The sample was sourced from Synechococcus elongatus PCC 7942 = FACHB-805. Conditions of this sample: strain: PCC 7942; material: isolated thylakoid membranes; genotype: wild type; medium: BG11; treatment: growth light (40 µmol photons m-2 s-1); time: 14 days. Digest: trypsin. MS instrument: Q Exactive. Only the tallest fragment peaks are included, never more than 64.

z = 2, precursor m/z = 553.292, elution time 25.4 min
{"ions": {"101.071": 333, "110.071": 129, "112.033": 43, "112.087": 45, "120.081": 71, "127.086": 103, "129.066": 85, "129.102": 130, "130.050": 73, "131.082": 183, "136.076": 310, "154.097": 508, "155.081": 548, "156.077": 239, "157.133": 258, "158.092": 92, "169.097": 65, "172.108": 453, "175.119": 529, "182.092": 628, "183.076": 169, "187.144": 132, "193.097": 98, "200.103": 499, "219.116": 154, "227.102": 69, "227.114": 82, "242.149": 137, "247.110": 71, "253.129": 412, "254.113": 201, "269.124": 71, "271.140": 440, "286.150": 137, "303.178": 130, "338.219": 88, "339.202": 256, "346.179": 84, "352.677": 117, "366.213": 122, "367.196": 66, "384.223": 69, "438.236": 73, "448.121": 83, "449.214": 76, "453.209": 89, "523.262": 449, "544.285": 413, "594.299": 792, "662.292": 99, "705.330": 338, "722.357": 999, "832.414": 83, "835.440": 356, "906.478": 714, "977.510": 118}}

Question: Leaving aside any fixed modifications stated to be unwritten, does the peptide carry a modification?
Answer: No, none to report.

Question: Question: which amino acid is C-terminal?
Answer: R = arginine.

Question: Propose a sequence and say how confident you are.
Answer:
#1 QAAIQAGYQR [99%]

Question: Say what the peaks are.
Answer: 722.357: y6, 594.299: y5, 906.478: y8, 182.092: b2-H2O, 175.119: y1, 200.103: b2, 172.108: a2, 523.262: y4, 271.140: b3, 544.285: precursor-H2O^2, 253.129: b3-H2O, 835.440: y7, 705.330: y6-NH3, 101.071: a1, 136.076: imm(Y), 254.113: b3-NH3, 183.076: b2-NH3, 242.149: internal IQ, 286.150: y2-NH3, 303.178: y2, 366.213: b4-H2O, 977.510: y9, 158.092: y1-NH3, 129.066: internal AG, 449.214: y3-NH3, 384.223: b4, 367.196: b4-NH3, 112.087: imm(R-NH3)

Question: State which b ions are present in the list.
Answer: b2, b3 and b4.

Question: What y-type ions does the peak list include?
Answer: y1, y2, y4, y5, y6, y7, y8 and y9.